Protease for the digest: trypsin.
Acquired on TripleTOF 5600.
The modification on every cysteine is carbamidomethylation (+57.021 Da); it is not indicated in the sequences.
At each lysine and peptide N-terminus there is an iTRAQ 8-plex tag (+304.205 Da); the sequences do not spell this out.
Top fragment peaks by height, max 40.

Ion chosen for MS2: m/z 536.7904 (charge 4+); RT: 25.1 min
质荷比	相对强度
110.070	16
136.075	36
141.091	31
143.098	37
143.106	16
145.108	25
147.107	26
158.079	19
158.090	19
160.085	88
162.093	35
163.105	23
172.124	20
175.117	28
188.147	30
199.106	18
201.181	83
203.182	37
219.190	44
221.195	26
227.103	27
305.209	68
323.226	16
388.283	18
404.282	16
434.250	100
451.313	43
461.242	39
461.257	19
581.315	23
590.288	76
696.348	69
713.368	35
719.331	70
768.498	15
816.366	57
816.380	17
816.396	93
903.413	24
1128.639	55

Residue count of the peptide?
It contains 13 residues.

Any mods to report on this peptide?
No, none to report.

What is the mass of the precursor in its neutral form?
With 1.00728 as the proton mass, (m/z − 1.00728) × 4 = 2143.132 Da.

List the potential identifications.
#1 EFDKLSPEESQAR (firm, 99%)

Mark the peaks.
y1	175.117
y4	461.242
y5	590.288
y6	719.331
y7	816.380
y8	903.413
b1	434.250
b2	581.315
b3	696.348
b4	1128.639
y1-NH3	158.090
whole tag	305.209

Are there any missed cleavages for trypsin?
Missed cleavages: 1; C-terminal to K4.